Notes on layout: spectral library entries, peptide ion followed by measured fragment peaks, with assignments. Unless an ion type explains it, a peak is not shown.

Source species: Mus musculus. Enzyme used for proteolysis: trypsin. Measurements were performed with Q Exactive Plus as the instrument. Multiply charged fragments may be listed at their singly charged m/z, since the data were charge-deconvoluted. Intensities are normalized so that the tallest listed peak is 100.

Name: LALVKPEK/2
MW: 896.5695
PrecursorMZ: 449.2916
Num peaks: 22
70.066 2 imm(P)
72.082 9 imm(V)
84.081 7 imm(K-NH3)
86.097 100 imm(L/I)
129.103 27 y1-H2O
130.086 5 y1-NH3
147.113 10 y1
157.134 38 a2
185.129 32 b2
185.165 8 int(LV-CO)
213.160 3 int(LV)
227.103 6 int(PE)
228.171 5 int(VK)
276.156 2 y2
298.212 4 b3
355.199 5 y3-H2O
373.208 40 y3
501.304 11 y4
582.359 3 y5-H2O
600.370 13 y5
713.457 24 y6
784.492 12 y7
Reliability: 0.99

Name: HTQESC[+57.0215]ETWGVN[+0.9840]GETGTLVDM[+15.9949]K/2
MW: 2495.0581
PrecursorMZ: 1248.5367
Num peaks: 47
230.150 36 y2-CH4SO
239.114 40 b2
263.070 11 int(DM[+15.9949])
294.148 91 y2
345.177 27 y3-CH4SO
367.171 10 b3
409.175 53 y3
444.245 26 y4-CH4SO
478.209 8 b4-H2O
496.215 31 b4
508.244 26 y4
557.331 11 y5-CH4SO
565.237 10 b5-H2O
583.244 12 b5
621.326 16 y5
715.399 14 y7-CH4SO
725.261 10 b6-H2O
743.279 13 b6
779.395 14 y7
816.448 18 y8-CH4SO
872.320 41 b7
880.440 18 y8
955.354 31 b8-H2O
973.367 30 b8
1002.512 43 y10-CH4SO
1066.509 41 y10
1117.536 55 y11-CH4SO
1131.449 18 a9
1141.436 30 b9-H2O
1159.448 51 b9
1181.534 52 y11
1198.457 13 b10-H2O
1273.626 29 y13-CH4SO
1287.540 21 a11
1297.520 22 b11-H2O
1315.537 100 b11
1337.627 29 y13
1412.551 16 b12-H2O
1430.562 55 b12
1459.716 9 y14-CH4SO
1523.706 12 y14
1560.751 8 y15-CH4SO
1616.636 10 b14
1717.674 8 b15
1875.746 8 b17
2087.901 8 b19
2202.935 11 b20
Reliability: 0.99

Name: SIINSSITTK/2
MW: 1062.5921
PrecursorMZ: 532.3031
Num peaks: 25
74.061 9 imm(T)
84.081 8 imm(K-NH3)
86.097 100 imm(L/I)
87.056 6 imm(N)
129.103 8 y1-H2O
130.086 5 y1-NH3
147.112 8 y1
173.129 62 a2
183.113 4 b2-H2O
199.181 18 int(II-CO)
200.140 3 int(IN-CO)
201.124 21 b2
202.084 3 int(NS)
215.139 6 int(IT)
227.176 4 int(II)
228.134 3 int(IN)
248.161 4 y2
349.208 10 y3
462.296 2 y4
523.296 3 p-H2O 2+
636.357 4 y6
732.391 2 y7-H2O
733.370 2 y7-NH3
750.398 14 y7
863.485 13 y8
Reliability: 0.99